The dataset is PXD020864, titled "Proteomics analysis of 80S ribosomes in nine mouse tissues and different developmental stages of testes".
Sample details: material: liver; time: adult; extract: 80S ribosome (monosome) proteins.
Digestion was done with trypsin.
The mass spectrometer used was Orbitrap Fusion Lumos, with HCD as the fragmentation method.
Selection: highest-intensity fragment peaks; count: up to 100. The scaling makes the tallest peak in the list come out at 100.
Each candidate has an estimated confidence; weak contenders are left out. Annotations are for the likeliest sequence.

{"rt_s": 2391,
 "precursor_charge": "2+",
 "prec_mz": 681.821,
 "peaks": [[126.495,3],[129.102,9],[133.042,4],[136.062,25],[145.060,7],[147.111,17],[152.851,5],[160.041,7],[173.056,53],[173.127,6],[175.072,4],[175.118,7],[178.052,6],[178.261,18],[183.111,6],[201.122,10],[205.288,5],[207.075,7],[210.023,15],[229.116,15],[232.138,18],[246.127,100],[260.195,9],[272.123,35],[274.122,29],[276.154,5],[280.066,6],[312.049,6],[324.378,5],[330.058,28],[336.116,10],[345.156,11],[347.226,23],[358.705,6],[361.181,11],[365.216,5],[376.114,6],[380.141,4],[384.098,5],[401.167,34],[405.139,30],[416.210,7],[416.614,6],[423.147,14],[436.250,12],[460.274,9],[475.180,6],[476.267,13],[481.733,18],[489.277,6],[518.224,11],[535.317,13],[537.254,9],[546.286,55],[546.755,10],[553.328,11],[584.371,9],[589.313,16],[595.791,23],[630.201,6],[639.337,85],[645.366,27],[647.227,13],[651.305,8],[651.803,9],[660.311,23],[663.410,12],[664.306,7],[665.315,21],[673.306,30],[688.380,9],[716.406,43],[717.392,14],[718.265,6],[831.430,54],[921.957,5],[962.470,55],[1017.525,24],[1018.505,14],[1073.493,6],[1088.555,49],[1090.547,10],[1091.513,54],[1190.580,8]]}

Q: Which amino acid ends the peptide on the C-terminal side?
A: It is arginine (R).

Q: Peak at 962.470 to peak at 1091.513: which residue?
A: Gap 129.043: glutamate (E), residue mass 129.043.

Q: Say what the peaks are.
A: 175.12 y1 +R, 232.14 y2 +G, 361.18 y3 +E, 489.28 y4 +K, 645.37 y6 +VG, 716.41 y7 +A, 358.71 y7²⁺, 831.43 y8 +D, 962.47 y9 +M, 481.73 y9²⁺, 1091.51 y10 +E, 1190.58 y11 +V, 595.79 y11²⁺, 173.06 b1 +(+43.01)-E, 272.12 b2 +V, 401.17 b3 +E, 647.23 b5 +MD, 718.27 b6 +A, 1073.49 y10-H2O, 537.25 y10-H2O²⁺, 145.06 a1, 673.31 prec-NH3²⁺, 376.11 internal EMD

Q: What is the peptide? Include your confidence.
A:
  (+43.01)-EVEMDAVGKEGR: 0.90

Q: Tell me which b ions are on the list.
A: b1, b2, b3, b5 and b6.

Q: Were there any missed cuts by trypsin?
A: 1, after K9.